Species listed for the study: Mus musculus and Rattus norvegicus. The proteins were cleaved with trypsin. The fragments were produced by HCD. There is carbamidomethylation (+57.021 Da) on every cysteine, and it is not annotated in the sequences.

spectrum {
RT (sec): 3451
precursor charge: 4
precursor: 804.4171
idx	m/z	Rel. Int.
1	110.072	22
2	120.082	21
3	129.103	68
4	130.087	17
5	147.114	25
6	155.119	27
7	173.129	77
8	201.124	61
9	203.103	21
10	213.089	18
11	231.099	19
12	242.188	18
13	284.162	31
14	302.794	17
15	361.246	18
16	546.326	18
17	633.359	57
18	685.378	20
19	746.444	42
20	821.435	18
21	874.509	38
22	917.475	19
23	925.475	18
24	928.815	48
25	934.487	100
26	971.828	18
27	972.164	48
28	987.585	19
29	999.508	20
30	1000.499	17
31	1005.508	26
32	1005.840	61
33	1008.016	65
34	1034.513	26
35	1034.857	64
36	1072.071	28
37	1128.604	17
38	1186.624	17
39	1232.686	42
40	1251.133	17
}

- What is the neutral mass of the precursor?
  The m/z less the proton mass (1.00728), all multiplied by 4, is 3213.639 Da.

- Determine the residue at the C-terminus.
  K = lysine.

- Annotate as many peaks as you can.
  y1 (147.114), y3 (361.246), y5 (546.326), y6 (633.359), y7 (746.444), y8 (874.509), y9 (987.585), y12 (1232.686), y13^2 (685.378), y16^2 (821.435), y18^2 (934.487), y19^2 (1008.016), y20^2 (1072.071), y21^2 (1128.604), y26^3 (928.815), y27^3 (971.828), y28^3 (1005.508), y29^3 (1034.513), b2 (201.124), y1-H2O (129.103), y1-NH3 (130.087), y2-H2O (242.188), y18-H2O^2 (925.475), y19-NH3^2 (999.508), b3-H2O (284.162), a2 (173.129), internal-TE-CO (203.103), internal-TE-H2O (213.089), internal-TE (231.099), Imm-H (110.072), Imm-F (120.082), y27^3+i (972.164), y28^3+i (1005.840)

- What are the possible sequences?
    LSTEGNLEDLKFPENTGHGSTIQLSANTLK (0.99)

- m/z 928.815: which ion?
  m/z 928.815 = y26^3; the last 26 residues (GNLEDLKFPENTGHGSTIQLSANTLK), charge 3+.